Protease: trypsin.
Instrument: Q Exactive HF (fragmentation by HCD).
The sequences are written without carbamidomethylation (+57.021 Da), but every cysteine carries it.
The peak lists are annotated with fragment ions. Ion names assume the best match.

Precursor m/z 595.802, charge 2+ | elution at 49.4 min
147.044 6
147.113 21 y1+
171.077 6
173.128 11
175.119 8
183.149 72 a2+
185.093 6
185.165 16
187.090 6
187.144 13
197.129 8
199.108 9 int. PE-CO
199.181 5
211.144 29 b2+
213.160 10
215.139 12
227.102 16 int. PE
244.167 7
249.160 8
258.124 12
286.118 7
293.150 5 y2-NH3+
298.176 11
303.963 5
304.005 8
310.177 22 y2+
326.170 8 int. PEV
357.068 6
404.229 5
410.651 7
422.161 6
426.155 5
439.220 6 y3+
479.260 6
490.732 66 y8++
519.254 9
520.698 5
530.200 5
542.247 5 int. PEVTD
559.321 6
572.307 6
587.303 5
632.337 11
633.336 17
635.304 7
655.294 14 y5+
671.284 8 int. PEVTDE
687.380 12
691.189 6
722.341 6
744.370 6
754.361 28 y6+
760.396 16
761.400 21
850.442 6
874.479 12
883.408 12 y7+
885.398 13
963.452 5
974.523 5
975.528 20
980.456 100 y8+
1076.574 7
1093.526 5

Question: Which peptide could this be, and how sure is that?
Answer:
- PLPEVTDEYK (0.99)

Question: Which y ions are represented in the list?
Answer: y1, y2, y3, y5, y6, y7 and y8.

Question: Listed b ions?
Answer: b2.

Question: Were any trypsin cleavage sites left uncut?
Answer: It has none.